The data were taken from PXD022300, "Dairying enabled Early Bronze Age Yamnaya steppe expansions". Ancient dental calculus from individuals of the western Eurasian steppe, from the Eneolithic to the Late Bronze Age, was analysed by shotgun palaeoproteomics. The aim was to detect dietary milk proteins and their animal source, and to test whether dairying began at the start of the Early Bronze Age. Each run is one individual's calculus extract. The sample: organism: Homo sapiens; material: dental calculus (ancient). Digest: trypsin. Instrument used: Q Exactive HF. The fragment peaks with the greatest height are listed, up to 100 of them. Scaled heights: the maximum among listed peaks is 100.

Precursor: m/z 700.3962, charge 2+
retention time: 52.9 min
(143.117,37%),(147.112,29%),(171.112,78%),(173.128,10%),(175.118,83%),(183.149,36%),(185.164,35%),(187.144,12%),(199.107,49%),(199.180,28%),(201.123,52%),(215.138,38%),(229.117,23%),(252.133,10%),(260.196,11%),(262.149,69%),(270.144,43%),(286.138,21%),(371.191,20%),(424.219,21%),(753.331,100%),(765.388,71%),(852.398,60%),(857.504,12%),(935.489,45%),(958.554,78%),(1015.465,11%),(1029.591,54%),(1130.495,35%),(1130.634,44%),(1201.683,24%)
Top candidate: TPATATGDAIVAALK
Estimated confidence: 0.99
Modifications: none | Theoretical neutral mass: 1398.7718 Da | Mass error: +4.3 ppm | Intensity explained: 38% | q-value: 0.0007 | Residues the ladder does not order: T1-P2, G7-A13
Ion assignments: {"y1": 147.11, "a2": 171.11, "b2": 199.11, "b3-H2O": 252.13, "y2": 260.20, "b3": 270.14, "b4": 371.19, "b5-H2O": 424.22, "y9": 857.50, "y10": 958.55, "y11": 1029.59, "y12": 1130.63, "y13": 1201.68}